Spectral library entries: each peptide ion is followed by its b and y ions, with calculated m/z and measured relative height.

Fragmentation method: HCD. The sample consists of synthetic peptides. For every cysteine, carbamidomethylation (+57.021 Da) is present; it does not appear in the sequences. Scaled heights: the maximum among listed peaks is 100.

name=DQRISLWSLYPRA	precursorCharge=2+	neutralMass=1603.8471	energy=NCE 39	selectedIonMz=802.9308
1) 745.417	100 y(12)++
2) 1092.584	24 y(9)
3) 244.093	18 b(2)
4) 343.209	18 y(3)
5) 892.468	18 y(7)
6) 400.194	15 b(3)
7) 706.388	15 y(6)
8) 1205.668	14 y(10)
9) 506.272	10 y(4)
10) 986.505	9 b(8)
11) 1099.589	9 b(9)
12) 1005.552	8 y(8)
13) 713.394	6 b(6)
14) 619.356	5 y(5)
15) 681.388	4 y(11)++
16) 758.407	4 b(12)++
17) 1262.653	4 b(10)
18) 450.240	3 b(7)++
19) 899.473	3 b(7)
20) 246.156	2 y(2)
21) 493.756	2 b(8)++
22) 600.310	2 b(5)
23) 513.278	1 b(4)

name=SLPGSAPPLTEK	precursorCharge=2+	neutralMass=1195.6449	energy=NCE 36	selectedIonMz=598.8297
1) 684.393	100 y(6)
2) 899.483	42 y(9)
3) 498.772	24 y(10)++
4) 842.462	18 y(8)
5) 587.340	15 y(5)
6) 755.430	12 y(7)
7) 996.536	11 y(10)
8) 377.203	9 y(3)
9) 201.123	8 b(2)
10) 342.700	8 y(6)++
11) 147.113	7 y(1)
12) 276.155	3 y(2)

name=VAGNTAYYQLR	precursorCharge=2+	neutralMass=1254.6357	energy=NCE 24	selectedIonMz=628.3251
1) 742.388	100 y(5)
2) 813.425	89 y(6)
3) 1085.537	88 y(9)
4) 171.113	65 b(2)
5) 914.473	53 y(7)
6) 579.325	50 y(4)
7) 342.177	21 b(4)
8) 1156.575	20 y(10)
9) 416.262	19 y(3)
10) 578.791	16 y(10)++
11) 228.134	15 b(3)
12) 443.225	15 b(5)
13) 1028.516	15 y(8)
14) 175.119	13 y(1)
15) 288.203	12 y(2)
16) 514.262	9 b(6)
17) 543.272	6 y(9)++
18) 457.740	3 y(7)++
19) 514.762	3 y(8)++
20) 677.325	3 b(7)
21) 1081.531	2 b(10)
22) 371.698	1 y(5)++
23) 840.389	1 b(8)
24) 968.447	1 b(9)

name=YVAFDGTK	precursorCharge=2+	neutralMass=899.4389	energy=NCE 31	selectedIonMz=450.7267
1) 638.314	100 y(6)
2) 305.182	30 y(3)
3) 420.209	19 y(4)
4) 737.383	19 y(7)
5) 263.139	15 b(2)
6) 567.277	14 y(5)
7) 147.113	10 y(1)
8) 248.160	6 y(2)
9) 334.176	1 b(3)

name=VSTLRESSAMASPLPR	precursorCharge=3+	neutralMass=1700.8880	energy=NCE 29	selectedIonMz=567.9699
1) 482.309	100 y(4)
2) 640.378	69 y(6)
3) 931.484	67 b(9)
4) 569.341	64 y(5)
5) 801.917	33 y(15)++
6) 241.658	31 y(4)++
7) 758.401	29 y(14)++
8) 771.418	23 y(7)
9) 1062.525	19 b(10)
10) 272.172	13 y(2)
11) 860.447	11 b(8)
12) 285.174	10 y(5)++
13) 1133.562	10 b(11)
14) 187.108	8 b(2)
15) 385.256	8 y(3)
16) 842.455	8 y(8)
17) 175.119	6 y(1)
18) 466.246	6 b(9)++
19) 773.415	6 b(7)
20) 651.335	5 y(12)++
21) 707.877	5 y(13)++
22) 1220.594	4 b(12)
23) 508.763	2 y(10)++
24) 430.727	1 b(8)++
25) 531.766	1 b(10)++

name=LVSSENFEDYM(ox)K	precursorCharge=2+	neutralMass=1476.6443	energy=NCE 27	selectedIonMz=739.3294
1) 1265.499	100 y(10)
2) 213.160	50 b(2)
3) 962.392	23 y(7)
4) 1178.467	18 y(9)
5) 701.281	17 y(5)
6) 572.238	14 y(4)
7) 848.349	14 y(6)
8) 1091.435	12 y(8)
9) 457.212	11 y(3)
10) 300.192	9 b(3)
11) 633.253	8 y(10)++
12) 294.148	7 y(2)
13) 147.113	5 y(1)
14) 682.787	4 y(11)++
15) 1364.568	4 y(11)
16) 516.266	2 b(5)
17) 589.737	2 y(9)++
18) 1021.447	2 b(9)
19) 546.221	1 y(8)++
20) 630.309	1 b(6)
21) 777.378	1 b(7)

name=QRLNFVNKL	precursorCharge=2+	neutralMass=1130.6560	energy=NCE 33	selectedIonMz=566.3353
1) 659.362	100 b(5)
2) 758.431	99 b(6)
3) 872.474	85 b(7)
4) 260.197	39 y(2)
5) 512.294	35 b(4)
6) 374.240	14 y(3)
7) 132.102	13 y(1)
8) 285.167	9 b(2)
9) 330.185	9 b(5)++
10) 1000.569	7 b(8)
11) 256.651	4 b(4)++
12) 398.251	2 b(3)

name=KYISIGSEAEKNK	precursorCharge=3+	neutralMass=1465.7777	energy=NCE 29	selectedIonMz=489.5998
1) 669.849	100 y(12)++
2) 588.317	98 y(11)++
3) 531.775	83 y(10)++
4) 589.330	78 y(5)
5) 431.717	71 y(8)++
6) 295.169	51 y(5)++
7) 492.282	49 b(4)
8) 403.206	46 y(7)++
9) 862.427	46 y(8)
10) 518.293	39 y(4)
11) 261.156	32 y(2)
12) 488.259	32 y(9)++
13) 389.251	29 y(3)
14) 1062.543	27 y(10)
15) 405.250	24 b(3)
16) 147.113	22 y(1)
17) 292.166	22 b(2)
18) 359.690	20 y(6)++
19) 605.366	20 b(5)
20) 662.387	20 b(6)
21) 718.373	20 y(6)
22) 475.253	15 b(9)++
23) 749.419	15 b(7)
24) 805.405	15 y(7)
25) 660.843	12 b(12)++
26) 878.462	12 b(8)
27) 195.129	10 y(3)++
28) 975.511	10 y(9)
29) 331.697	7 b(6)++
30) 259.650	5 y(4)++
31) 375.213	5 b(7)++
32) 1078.542	5 b(10)

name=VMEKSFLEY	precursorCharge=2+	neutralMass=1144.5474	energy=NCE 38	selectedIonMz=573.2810
1) 182.081	100 y(1)
2) 231.116	20 b(2)
3) 722.354	9 b(6)
4) 360.159	7 b(3)
5) 575.286	7 b(5)
6) 786.403	5 y(6)
7) 311.124	4 y(2)
8) 488.254	4 b(4)
9) 835.438	4 b(7)
10) 915.446	4 y(7)
11) 1046.486	2 y(8)

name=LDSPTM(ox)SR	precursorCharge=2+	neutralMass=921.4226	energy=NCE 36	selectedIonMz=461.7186
1) 229.118	100 b(2)
2) 304.147	79 y(5)++
3) 510.234	58 y(4)
4) 607.287	57 y(5)
5) 694.319	51 y(6)
6) 809.346	31 y(7)
7) 175.119	28 y(1)
8) 409.186	24 y(3)
9) 262.151	21 y(2)
10) 347.663	12 y(6)++
11) 316.150	4 b(3)

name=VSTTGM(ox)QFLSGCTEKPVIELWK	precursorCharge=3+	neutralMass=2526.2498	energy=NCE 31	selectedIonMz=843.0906
1) 884.524	100 y(7)
2) 903.977	80 y(15)++
3) 773.900	74 y(13)++
4) 830.442	74 y(14)++
5) 333.192	72 y(2)
6) 187.108	37 b(2)
7) 1070.034	35 y(18)++
8) 1546.793	35 y(13)
9) 446.276	33 y(3)
10) 968.006	33 y(16)++
11) 147.113	30 y(1)
12) 730.384	30 y(12)++
13) 575.319	26 y(4)
14) 1120.558	20 y(19)++
15) 1459.761	20 y(12)
16) 688.403	19 y(5)
17) 1214.598	19 y(21)++
18) 1012.619	17 y(8)
19) 1659.877	17 y(14)
20) 1242.709	14 y(10)
21) 1041.524	12 y(17)++
22) 1141.662	10 y(9)
23) 442.766	8 y(7)++
24) 1402.740	8 y(11)
25) 701.874	7 y(11)++
26) 1171.082	7 y(20)++
27) 1806.946	7 y(15)
28) 506.813	6 y(8)++
29) 593.260	5 b(6)
30) 721.319	5 b(7)
31) 288.163	4 y(4)++
32) 621.858	3 y(10)++

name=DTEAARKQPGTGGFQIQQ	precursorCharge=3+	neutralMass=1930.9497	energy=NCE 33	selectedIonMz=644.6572
1) 147.076	100 y(1)
2) 772.876	68 b(15)++
3) 708.847	31 b(14)++
4) 644.836	23 y(12)++
5) 635.313	18 b(13)++
6) 829.418	18 b(16)++
7) 217.082	13 b(2)
8) 900.453	13 b(8)
9) 275.135	10 y(2)
10) 893.448	9 b(17)++
11) 772.395	7 b(7)
12) 417.162	4 b(4)
13) 758.405	4 y(14)++
14) 346.124	3 b(3)
15) 578.291	3 b(11)++
16) 450.730	2 b(8)++
17) 488.199	2 b(5)
18) 606.802	2 b(12)++
19) 1054.528	2 b(10)